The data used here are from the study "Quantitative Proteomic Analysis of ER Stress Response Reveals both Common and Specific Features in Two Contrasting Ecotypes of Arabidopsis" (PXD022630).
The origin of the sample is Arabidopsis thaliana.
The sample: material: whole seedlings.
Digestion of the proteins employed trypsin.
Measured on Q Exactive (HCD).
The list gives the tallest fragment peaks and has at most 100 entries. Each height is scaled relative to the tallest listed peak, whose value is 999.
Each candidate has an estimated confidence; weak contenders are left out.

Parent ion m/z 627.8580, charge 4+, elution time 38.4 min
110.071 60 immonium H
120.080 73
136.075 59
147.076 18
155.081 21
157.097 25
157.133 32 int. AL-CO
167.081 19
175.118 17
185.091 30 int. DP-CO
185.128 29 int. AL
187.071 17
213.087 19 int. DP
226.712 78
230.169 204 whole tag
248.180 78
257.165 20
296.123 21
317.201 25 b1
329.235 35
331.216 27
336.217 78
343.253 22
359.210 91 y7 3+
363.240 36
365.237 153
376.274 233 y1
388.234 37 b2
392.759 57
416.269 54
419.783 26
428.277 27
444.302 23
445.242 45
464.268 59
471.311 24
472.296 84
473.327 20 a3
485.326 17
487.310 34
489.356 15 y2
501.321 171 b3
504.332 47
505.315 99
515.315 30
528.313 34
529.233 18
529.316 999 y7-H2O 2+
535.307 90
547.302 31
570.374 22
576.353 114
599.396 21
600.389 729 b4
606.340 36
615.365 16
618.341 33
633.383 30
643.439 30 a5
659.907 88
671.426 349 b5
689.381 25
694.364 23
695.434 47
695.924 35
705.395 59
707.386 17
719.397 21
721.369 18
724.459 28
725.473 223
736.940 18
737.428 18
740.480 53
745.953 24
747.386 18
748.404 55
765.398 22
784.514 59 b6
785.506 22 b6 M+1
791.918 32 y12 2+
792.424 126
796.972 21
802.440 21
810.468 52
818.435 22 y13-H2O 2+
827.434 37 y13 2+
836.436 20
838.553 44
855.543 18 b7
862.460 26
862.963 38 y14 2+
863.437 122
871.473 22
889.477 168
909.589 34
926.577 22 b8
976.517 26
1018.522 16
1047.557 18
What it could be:
1. (tmt)-SALVALAAHASDPTEAERLK(tmt) (prob. 99%)
Modifications: a TMT 6/10/11-plex tag on the N-terminus and a TMT 6/10/11-plex tag on K20
Formula: C104[13C]8H188N28[15N]2O34
Calculated monoisotopic mass: 2507.4113 Da
Precursor mass error: -3.4 ppm
Matched intensity: 50%
Backbone bonds with an ion: 11 of 19
Precursor neutral mass: 2507.403 Da